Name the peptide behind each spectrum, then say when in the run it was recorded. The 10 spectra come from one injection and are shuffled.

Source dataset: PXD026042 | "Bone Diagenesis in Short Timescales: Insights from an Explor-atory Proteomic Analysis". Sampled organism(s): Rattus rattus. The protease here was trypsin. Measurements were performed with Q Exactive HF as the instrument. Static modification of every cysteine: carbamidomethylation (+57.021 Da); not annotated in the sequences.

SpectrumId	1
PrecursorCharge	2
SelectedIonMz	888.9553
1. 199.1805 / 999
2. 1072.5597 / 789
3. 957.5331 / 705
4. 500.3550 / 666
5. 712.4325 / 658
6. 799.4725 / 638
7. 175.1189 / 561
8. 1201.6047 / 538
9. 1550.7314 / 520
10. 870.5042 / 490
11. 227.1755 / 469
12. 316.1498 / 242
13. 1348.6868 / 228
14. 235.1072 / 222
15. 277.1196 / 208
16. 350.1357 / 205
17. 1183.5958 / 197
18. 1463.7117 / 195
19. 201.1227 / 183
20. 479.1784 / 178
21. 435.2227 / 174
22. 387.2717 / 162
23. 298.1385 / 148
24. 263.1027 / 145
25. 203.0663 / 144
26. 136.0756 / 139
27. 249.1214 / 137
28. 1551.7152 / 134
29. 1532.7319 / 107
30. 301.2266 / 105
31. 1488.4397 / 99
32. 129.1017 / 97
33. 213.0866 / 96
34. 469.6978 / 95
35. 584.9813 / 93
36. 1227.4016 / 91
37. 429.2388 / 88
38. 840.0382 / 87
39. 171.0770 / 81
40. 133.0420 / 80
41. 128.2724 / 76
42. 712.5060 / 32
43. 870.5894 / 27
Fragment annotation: 175.1189 -> y1 | 199.1805 -> a2 | 201.1227 -> internal LS | 203.0663 -> internal SD | 213.0866 -> internal PD | 227.1755 -> b2 | 235.1072 -> internal DF-CO | 249.1214 -> internal FE-CO | 263.1027 -> internal DF | 277.1196 -> internal FE | 298.1385 -> internal LSD-H2O | 316.1498 -> internal LSD | 350.1357 -> internal SDF | 387.2717 -> y3 | 429.2388 -> b4 | 479.1784 -> internal SDFE | 500.3550 -> y4 | 712.4325 -> y6 | 799.4725 -> y7 | 870.5042 -> y8 | 957.5331 -> y9 | 1072.5597 -> y10 | 1183.5958 -> y11-H2O | 1201.6047 -> y11 | 1348.6868 -> y12 | 1463.7117 -> y13 | 1532.7319 -> y14-H2O | 1550.7314 -> y14
Interpretation: ILSDFEDSASPDLLVR [confident]
tR = 57.1 min

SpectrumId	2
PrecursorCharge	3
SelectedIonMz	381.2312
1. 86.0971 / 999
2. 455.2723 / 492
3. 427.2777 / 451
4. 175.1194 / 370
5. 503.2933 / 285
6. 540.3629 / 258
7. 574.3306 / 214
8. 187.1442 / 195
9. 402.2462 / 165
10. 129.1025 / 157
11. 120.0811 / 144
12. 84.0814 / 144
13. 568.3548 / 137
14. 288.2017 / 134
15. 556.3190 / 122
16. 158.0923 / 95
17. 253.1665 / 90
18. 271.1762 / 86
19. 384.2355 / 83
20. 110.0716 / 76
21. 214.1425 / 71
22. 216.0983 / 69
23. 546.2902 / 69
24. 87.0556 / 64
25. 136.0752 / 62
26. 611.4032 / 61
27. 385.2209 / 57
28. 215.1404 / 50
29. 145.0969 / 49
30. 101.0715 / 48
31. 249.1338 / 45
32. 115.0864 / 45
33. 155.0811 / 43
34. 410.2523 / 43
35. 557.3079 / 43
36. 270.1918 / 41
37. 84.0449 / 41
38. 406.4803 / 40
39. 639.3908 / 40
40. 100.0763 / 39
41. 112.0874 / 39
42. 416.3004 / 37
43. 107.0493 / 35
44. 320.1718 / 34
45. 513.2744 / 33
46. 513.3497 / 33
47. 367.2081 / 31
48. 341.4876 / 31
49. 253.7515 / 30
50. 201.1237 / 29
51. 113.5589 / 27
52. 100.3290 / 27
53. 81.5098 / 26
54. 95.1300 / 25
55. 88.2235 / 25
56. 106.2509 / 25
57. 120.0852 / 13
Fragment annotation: 86.0971 -> imm. L/I | 87.0556 -> imm. N | 112.0874 -> imm. R-NH3 | 158.0923 -> y1-NH3 | 175.1194 -> y1 | 216.0983 -> internal TN | 253.1665 -> b2-NH3 | 270.1918 -> b2 | 271.1762 -> y2-NH3 | 288.2017 -> y2 | 367.2081 -> b4-NH3 | 384.2355 -> b4 | 385.2209 -> y3-NH3 | 402.2462 -> y3 | 427.2777 -> a5 | 455.2723 -> b5 | 503.2933 -> y4 | 540.3629 -> a6 | 556.3190 -> y5-H2O | 557.3079 -> y5-NH3 | 568.3548 -> b6 | 574.3306 -> y5 | 639.3908 -> b7
Interpretation: LRGGAIATNLR [confident]
tR = 24.4 min

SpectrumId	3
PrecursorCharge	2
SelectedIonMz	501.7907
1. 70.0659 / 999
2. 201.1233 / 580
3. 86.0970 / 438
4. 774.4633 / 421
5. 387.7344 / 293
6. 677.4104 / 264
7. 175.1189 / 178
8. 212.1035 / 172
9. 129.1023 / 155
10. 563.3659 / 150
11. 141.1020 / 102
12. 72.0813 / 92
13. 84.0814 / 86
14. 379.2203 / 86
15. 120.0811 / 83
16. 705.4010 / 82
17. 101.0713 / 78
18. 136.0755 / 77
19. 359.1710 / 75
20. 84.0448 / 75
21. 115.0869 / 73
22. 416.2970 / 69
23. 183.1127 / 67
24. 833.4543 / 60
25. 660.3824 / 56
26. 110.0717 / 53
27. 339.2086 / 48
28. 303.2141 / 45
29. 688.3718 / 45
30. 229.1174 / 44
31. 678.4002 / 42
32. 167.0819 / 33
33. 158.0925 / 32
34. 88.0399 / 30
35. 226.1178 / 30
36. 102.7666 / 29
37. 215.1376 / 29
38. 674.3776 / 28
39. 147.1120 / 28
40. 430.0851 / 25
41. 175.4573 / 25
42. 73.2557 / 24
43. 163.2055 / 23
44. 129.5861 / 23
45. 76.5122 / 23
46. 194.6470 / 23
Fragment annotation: 70.0659 -> imm. P | 84.0814 -> imm. K-NH3 | 86.0970 -> imm. L/I | 88.0399 -> a1 | 120.0811 -> imm. F | 158.0925 -> y1-NH3 | 175.1189 -> y1 | 201.1233 -> a2 | 212.1035 -> internal PN | 229.1174 -> b2 | 303.2141 -> y2 | 339.2086 -> y5^2+ | 359.1710 -> internal PNF | 379.2203 -> y6-NH3^2+ | 387.7344 -> y6^2+ | 416.2970 -> y3 | 563.3659 -> y4 | 660.3824 -> y5-NH3 | 677.4104 -> y5 | 774.4633 -> y6
Interpretation: DLPNFLKR [confident]
tR = 41.8 min

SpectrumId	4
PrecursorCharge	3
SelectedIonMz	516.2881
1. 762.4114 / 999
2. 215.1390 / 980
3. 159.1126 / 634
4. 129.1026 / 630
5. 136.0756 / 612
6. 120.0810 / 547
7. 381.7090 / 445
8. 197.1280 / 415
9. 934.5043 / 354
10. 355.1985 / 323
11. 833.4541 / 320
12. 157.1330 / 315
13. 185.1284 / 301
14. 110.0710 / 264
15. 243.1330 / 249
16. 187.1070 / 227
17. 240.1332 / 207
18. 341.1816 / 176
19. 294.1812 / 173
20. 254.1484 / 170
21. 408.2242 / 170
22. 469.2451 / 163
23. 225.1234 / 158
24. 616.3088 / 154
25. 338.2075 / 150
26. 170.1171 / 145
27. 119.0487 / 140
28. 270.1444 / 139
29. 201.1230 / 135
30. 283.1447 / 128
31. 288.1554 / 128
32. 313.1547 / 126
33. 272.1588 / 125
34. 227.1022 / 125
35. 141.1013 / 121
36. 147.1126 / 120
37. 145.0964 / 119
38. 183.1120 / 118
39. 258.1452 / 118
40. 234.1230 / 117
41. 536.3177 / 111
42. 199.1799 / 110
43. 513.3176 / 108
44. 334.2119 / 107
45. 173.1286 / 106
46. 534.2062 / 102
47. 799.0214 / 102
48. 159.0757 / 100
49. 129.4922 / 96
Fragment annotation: 120.0810 -> imm. F | 129.1026 -> y1-H2O | 147.1126 -> y1 | 215.1390 -> a2 | 225.1234 -> b2-H2O | 240.1332 -> internal ASV-H2O | 243.1330 -> b2 | 254.1484 -> internal LAS-H2O | 258.1452 -> internal ASV | 270.1444 -> internal TAP | 272.1588 -> internal LAS | 288.1554 -> internal SVT | 294.1812 -> y2 | 338.2075 -> b3-H2O | 355.1985 -> internal PEK | 381.7090 -> y6^2+ | 408.2242 -> y3 | 536.3177 -> y4 | 616.3088 -> internal PEKNF | 762.4114 -> y6 | 833.4541 -> y7 | 934.5043 -> y8
Interpretation: ELLASVTAPEKNFK [confident]
tR = 39.0 min

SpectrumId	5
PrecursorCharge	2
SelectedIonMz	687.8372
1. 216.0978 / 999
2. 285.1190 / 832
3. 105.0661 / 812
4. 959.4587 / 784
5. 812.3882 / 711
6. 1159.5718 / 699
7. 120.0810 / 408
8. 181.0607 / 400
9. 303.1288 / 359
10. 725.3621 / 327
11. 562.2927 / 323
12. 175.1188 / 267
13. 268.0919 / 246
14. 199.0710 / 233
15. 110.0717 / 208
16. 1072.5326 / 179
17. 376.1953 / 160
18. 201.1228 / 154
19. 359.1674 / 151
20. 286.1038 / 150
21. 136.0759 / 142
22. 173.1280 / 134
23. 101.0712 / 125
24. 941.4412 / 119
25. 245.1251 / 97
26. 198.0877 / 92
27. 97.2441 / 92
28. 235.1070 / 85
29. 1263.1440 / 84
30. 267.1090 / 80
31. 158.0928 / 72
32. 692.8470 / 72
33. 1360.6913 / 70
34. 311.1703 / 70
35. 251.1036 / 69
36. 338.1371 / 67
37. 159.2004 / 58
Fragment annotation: 101.0712 -> imm. Q | 120.0810 -> imm. F | 136.0759 -> imm. Y | 158.0928 -> y1-NH3 | 173.1280 -> internal SL-CO | 175.1188 -> y1 | 198.0877 -> b2-H2O | 199.0710 -> b2-NH3 | 201.1228 -> internal SL | 216.0978 -> b2 | 235.1070 -> internal FS | 245.1251 -> y2-NH3 | 251.1036 -> internal SY | 285.1190 -> b3-H2O | 286.1038 -> b3-NH3 | 303.1288 -> b3 | 338.1371 -> internal SYS | 359.1674 -> y3-NH3 | 376.1953 -> y3 | 562.2927 -> y5 | 725.3621 -> y6 | 812.3882 -> y7 | 941.4412 -> y8-H2O | 959.4587 -> y8 | 1072.5326 -> y9 | 1159.5718 -> y10
Interpretation: SQSLFSYSVNSR [confident]
tR = 42.3 min

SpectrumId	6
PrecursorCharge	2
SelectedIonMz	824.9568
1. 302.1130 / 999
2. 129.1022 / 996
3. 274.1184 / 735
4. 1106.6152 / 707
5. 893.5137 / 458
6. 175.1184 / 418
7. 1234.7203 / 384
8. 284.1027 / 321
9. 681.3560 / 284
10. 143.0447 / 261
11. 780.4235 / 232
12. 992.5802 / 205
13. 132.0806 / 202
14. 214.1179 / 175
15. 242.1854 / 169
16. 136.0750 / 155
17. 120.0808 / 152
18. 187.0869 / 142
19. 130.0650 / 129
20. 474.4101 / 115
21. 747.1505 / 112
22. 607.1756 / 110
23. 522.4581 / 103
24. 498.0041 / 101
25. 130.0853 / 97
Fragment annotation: 136.0750 -> imm. Y | 175.1184 -> y1 | 214.1179 -> internal NV | 242.1854 -> internal LK | 274.1184 -> a2 | 284.1027 -> b2-H2O | 302.1130 -> b2 | 681.3560 -> y5 | 780.4235 -> y6 | 893.5137 -> y7 | 992.5802 -> y8 | 1106.6152 -> y9 | 1234.7203 -> y10
Interpretation: DWLKNVLVTLYER [confident]
tR = 71.7 min

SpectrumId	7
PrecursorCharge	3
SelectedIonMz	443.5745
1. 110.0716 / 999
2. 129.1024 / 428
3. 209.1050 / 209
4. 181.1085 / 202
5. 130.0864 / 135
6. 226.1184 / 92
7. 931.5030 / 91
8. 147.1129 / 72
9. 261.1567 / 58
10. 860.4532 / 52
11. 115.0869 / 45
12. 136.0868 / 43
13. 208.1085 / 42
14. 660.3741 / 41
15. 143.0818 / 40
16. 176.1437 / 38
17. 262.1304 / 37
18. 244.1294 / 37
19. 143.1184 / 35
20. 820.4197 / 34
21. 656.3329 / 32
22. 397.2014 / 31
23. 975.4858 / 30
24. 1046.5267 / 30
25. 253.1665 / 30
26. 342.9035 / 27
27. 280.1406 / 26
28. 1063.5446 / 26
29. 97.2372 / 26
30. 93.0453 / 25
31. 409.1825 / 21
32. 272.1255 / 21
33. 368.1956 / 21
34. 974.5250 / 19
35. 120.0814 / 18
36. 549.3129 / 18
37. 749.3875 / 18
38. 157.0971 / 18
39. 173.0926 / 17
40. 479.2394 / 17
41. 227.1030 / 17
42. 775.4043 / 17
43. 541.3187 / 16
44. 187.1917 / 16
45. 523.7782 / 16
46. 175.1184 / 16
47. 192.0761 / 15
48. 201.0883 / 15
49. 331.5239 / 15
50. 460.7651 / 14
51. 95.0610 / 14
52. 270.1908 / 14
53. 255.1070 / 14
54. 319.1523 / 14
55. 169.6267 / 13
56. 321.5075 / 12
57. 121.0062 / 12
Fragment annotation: 110.0716 -> imm. H | 115.0869 -> internal AA-CO | 120.0814 -> imm. F | 129.1024 -> y1-H2O | 130.0864 -> y1-NH3 | 143.0818 -> internal AA | 147.1129 -> y1 | 173.0926 -> internal AE-CO | 181.1085 -> a2 | 201.0883 -> internal AE | 209.1050 -> b2 | 244.1294 -> y2-NH3 | 261.1567 -> y2 | 262.1304 -> b3-H2O | 270.1908 -> internal LR | 272.1255 -> internal AAE | 280.1406 -> b3 | 397.2014 -> b7^2+ | 409.1825 -> b4 | 460.7651 -> y7^2+
Interpretation: HAAELRDFKNK [confident]
tR = 13.0 min

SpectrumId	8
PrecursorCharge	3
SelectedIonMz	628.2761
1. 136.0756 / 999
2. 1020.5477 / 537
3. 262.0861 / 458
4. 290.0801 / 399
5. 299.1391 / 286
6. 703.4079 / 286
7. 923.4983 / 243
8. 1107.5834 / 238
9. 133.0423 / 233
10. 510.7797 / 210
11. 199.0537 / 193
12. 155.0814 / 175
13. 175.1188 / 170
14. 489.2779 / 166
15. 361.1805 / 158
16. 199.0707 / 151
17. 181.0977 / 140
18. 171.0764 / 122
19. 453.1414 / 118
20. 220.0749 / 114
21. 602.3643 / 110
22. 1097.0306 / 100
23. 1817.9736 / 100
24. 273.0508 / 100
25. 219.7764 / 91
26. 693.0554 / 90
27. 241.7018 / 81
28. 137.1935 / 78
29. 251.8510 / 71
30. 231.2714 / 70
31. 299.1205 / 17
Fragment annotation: 133.0423 -> a1 | 136.0756 -> imm. Y | 155.0814 -> internal PG | 175.1188 -> y1 | 181.0977 -> y3^2+ | 262.0861 -> a2 | 290.0801 -> b2 | 361.1805 -> y3 | 453.1414 -> b3 | 489.2779 -> y4 | 510.7797 -> y9^2+ | 602.3643 -> y5 | 703.4079 -> y6 | 923.4983 -> y8 | 1020.5477 -> y9 | 1107.5834 -> y10
Interpretation: CEYYCSPGYTLKGER [confident]
tR = 31.6 min

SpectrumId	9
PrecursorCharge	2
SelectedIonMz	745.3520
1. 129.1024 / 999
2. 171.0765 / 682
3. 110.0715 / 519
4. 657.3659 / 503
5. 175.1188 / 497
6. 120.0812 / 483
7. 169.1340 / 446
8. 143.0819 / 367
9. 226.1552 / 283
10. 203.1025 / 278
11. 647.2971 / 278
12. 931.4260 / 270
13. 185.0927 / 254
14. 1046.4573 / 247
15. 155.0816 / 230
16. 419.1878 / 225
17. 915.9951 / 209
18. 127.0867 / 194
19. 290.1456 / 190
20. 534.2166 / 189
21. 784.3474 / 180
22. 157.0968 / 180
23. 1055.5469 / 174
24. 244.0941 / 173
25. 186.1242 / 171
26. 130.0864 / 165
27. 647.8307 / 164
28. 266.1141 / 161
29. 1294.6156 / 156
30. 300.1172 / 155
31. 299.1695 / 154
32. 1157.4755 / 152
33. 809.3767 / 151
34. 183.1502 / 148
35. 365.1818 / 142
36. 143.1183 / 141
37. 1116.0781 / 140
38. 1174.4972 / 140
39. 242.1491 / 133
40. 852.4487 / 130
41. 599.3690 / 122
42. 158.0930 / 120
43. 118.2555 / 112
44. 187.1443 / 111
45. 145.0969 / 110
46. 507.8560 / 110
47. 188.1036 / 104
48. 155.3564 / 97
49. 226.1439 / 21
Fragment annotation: 110.0715 -> imm. H | 120.0812 -> imm. F | 158.0930 -> y1-NH3 | 175.1188 -> y1 | 185.0927 -> b2-H2O | 203.1025 -> b2 | 290.1456 -> y2 | 419.1878 -> y3 | 534.2166 -> y4 | 647.2971 -> y5 | 931.4260 -> y7 | 1046.4573 -> y8 | 1157.4755 -> y9-NH3
Interpretation: TTLQDFHLDEDR [confident]
tR = 37.8 min

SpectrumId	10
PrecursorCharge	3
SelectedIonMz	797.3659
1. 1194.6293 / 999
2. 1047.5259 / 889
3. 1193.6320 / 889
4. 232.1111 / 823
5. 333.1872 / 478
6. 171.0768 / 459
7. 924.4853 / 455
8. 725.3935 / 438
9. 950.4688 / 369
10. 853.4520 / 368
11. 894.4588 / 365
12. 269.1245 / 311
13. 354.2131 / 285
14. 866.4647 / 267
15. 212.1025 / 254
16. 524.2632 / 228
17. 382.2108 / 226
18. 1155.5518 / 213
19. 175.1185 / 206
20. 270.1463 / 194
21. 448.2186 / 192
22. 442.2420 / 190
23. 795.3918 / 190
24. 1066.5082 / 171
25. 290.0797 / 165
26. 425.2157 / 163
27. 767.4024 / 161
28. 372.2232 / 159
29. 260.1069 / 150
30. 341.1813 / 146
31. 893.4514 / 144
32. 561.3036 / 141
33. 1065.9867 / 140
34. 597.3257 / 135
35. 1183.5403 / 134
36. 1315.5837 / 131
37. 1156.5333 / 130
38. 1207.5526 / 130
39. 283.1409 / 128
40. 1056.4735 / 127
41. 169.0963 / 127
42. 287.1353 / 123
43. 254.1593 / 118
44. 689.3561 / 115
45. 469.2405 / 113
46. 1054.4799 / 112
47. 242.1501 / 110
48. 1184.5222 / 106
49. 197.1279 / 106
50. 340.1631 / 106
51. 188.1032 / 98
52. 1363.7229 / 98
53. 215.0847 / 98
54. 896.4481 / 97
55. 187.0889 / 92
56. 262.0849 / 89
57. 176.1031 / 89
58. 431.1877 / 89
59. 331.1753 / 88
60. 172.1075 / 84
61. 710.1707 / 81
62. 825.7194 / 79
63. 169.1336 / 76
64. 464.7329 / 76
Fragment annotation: 175.1185 -> y1 | 212.1025 -> internal PGG | 232.1111 -> a2 | 260.1069 -> b2 | 283.1409 -> internal PGGA | 333.1872 -> y3 | 382.2108 -> internal PGGAV | 431.1877 -> y4-NH3 | 448.2186 -> y4 | 524.2632 -> y10^2+ | 561.3036 -> y5 | 689.3561 -> y6 | 767.4024 -> a8 | 795.3918 -> b8 | 866.4647 -> a9 | 893.4514 -> y8 | 894.4588 -> b9 | 950.4688 -> y9 | 1047.5259 -> y10 | 1054.4799 -> b10 | 1056.4735 -> b20-NH3^2+ | 1065.9867 -> y20^2+ | 1183.5403 -> b11 | 1207.5526 -> y11
Interpretation: CVPRPGGAVCECPGGFQLDASR [confident]
tR = 39.1 min